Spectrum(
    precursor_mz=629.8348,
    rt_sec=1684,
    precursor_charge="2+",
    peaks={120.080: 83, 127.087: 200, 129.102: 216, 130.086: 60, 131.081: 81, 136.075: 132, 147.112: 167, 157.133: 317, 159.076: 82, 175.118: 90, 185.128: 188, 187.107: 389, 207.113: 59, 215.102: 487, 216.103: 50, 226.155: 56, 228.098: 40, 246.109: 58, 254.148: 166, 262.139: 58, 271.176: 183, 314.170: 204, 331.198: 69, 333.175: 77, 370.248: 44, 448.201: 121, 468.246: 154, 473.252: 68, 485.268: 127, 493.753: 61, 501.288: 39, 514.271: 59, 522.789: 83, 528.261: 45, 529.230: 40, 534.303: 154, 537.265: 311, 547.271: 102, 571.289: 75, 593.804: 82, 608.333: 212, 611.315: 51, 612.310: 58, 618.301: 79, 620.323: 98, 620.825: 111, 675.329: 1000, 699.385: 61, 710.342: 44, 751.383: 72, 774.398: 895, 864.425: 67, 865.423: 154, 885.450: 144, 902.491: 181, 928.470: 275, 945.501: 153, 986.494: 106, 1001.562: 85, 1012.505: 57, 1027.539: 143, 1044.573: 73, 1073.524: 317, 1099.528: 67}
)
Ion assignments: 129.102 [y1-H2O], 130.086 [y1-NH3], 147.112 [y1], 187.107 [a2], 215.102 [b2], 216.103 [b2 13C], 262.139 [y2], 271.176 [VK[Carbamyl] internal], 314.170 [b3], 333.175 [y3], 448.201 [y4], 468.246 [b4-NH3], 473.252 [y9(2+)], 485.268 [b4], 514.271 [y10-NH3(2+)], 522.789 [y10(2+)], 547.271 [y5], 618.301 [y6], 620.825 [parent-H2O(2+)], 675.329 [y7], 774.398 [y8], 928.470 [y9-NH3], 945.501 [y9], 1027.539 [y10-NH3], 1044.573 [y10]
Candidates, best first:
1. DVVK[Carbamyl]VGAVDADK, probable
Mods: carbamylation on K4; Intensity explained: 56%; Protein match: Protein disulfide-isomerase A6 (PDIA6, Q15084); Location: 74-85; Precursor neutral mass: 1257.655 Da; Stretches of unproven order: D1-V2

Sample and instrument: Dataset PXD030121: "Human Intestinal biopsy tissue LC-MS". The analysed material came from Homo sapiens. Sample details: material: colon biopsy tissue; clinical group: severe ulcerative colitis; treatment: none (no infliximab history). The protein sample was treated with trypsin for digestion. Instrument: Orbitrap Exploris 480; fragmentation: HCD.